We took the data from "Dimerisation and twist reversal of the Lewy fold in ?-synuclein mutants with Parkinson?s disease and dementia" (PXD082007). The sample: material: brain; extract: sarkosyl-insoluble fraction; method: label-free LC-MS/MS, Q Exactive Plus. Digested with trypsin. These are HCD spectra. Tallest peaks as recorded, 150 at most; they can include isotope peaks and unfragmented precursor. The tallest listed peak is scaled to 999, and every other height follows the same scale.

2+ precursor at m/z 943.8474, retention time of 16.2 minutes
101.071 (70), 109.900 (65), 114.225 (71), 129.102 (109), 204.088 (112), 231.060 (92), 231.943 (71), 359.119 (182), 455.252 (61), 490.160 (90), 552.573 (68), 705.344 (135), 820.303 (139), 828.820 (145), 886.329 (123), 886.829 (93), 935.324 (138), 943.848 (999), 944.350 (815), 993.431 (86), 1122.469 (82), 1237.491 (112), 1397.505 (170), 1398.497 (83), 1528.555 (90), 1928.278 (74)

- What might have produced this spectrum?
  DDQMC[Carbamidomethyl]DEC[Carbamidomethyl]QGARC[Carbamidomethyl]GGK
Assignment confidence: 0.99

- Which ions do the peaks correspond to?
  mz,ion
705.344,y7
993.431,y9
1122.469,y10
1237.491,y11
1397.505,y12
1528.555,y13
828.820,y14^2+
886.329,y15^2+
231.060,b2
359.119,b3
490.160,b4
129.102,y1-H2O
820.303,y14-NH3^2+
935.324,prec-NH3^2+
943.848,prec^2+
101.071,immonium Q
886.829,y15^2+ M+1
944.350,prec^2+ M+1
1398.497,y12 M+1